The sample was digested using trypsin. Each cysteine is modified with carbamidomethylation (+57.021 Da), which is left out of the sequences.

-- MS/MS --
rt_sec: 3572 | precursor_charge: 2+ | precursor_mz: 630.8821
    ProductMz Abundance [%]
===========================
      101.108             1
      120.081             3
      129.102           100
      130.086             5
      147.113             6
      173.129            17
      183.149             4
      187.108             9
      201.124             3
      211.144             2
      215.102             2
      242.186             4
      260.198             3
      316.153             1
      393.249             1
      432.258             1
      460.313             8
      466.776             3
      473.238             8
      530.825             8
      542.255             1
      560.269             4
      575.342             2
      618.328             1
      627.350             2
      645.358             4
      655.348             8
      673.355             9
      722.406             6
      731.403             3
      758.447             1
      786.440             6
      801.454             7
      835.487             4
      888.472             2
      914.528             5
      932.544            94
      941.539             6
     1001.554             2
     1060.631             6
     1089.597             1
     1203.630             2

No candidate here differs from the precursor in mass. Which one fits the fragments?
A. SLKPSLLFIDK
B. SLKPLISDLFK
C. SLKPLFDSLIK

C fits best. Count the b and y ions that match: 7 for A, 8 for B and 14 for C.

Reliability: almost certain, 99%
Peak assignments:
101.108: imm K
120.081: imm F
129.102: y1-H2O
130.086: y1-NH3
147.113: y1
173.129: a2
183.149: internal PL-CO
201.124: b2
211.144: internal PL
242.186: y2-H2O
260.198: y2
460.313: y4
466.776: y8++
473.238: internal PLFD
530.825: y9++
560.269: internal PLFDS
575.342: y5
673.355: internal PLFDSL
722.406: y6
801.454: b7
835.487: y7
888.472: b8
914.528: y8-H2O
932.544: y8
1001.554: b9
1060.631: y9
Likely also present: DVTGSQVDFPIIADKER/3 at m/z 630.66, with b2 215.102, y3 432.258, y6 731.403, y8 941.539, y10 1203.630